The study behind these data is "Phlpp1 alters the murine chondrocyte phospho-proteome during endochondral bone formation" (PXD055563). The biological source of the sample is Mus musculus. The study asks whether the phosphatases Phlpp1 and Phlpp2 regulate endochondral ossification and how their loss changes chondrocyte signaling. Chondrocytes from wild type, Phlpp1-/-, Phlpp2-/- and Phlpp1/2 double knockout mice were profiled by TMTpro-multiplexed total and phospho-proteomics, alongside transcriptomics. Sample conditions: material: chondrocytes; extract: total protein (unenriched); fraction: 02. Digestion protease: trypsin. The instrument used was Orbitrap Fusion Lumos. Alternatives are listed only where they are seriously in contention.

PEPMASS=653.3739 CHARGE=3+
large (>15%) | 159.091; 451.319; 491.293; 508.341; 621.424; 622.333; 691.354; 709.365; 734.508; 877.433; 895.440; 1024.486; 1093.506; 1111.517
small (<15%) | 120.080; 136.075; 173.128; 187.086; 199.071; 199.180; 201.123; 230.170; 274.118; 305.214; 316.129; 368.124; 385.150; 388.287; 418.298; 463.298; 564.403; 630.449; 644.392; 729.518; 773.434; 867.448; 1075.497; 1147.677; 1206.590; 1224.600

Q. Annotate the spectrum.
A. 159.091 is W immonium, 173.128 is internal-SI-28, 201.123 is internal-SI, 274.118 is internal-SW, 305.214 is tag ion, 316.129 is internal-WE, 451.319 is y1, 463.298 is a1, 491.293 is b1, 508.341 is y2, 621.424 is y3, 622.333 is b2, 691.354 is b3-18, 709.365 is b3, 734.508 is y4, 867.448 is a4, 877.433 is b4-18, 895.440 is b4, 1024.486 is b5, 1093.506 is b6-18, 1111.517 is b6, 1206.590 is b7-18, 1224.600 is b7

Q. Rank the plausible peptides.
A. [TMTpro]-WMSWESILLGK[TMTpro]
Estimated probability: 0.99

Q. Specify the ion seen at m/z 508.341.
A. Peak at m/z 508.341, assigned y2: the last 2 residues (GK), charge 1+.

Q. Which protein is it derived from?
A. Discoidin domain-containing receptor 2 (Ddr2, Q62371), residues 752 to 762.